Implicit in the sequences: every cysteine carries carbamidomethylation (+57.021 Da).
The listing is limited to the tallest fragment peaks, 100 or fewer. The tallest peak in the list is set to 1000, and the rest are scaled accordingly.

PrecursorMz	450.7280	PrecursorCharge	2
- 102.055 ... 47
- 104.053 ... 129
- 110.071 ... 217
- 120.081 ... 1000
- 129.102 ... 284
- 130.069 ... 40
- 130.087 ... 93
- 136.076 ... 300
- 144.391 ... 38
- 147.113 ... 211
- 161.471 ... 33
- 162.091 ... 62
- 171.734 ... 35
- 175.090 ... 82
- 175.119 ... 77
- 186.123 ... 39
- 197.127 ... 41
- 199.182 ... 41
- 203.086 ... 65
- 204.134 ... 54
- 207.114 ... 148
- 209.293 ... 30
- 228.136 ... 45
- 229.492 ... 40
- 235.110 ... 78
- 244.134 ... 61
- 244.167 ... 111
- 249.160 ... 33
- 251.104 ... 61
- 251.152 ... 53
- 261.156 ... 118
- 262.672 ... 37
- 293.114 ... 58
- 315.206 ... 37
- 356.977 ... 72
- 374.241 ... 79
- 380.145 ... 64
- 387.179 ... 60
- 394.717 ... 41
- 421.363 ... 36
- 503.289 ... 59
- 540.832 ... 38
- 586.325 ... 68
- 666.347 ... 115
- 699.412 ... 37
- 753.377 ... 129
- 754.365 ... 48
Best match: FSYELNK (firm, 99%)
Molecular formula: C42H61N9O13
Calculated monoisotopic mass: 899.4389 Da
Error: +2.8 ppm
Share of listed intensity explained: 64%
Bonds covered: 6 of 6
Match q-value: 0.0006
Peak annotations:
* 102.06 = imm(E)
* 120.08 = imm(F)
* 129.10 = y1-H2O
* 130.09 = y1-NH3
* 136.08 = imm(Y)
* 147.11 = y1
* 207.11 = a2
* 228.14 = internal LN
* 235.11 = b2
* 244.13 = y2-NH3
* 251.10 = internal SY
* 261.16 = y2
* 293.11 = internal YE
* 374.24 = y3
* 380.15 = internal SYE
* 503.29 = y4
* 666.35 = y5
* 753.38 = y6

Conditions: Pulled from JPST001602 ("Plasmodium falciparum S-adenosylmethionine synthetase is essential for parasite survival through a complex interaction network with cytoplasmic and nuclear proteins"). Protein digestion was performed with trypsin. Fragmentation type: HCD.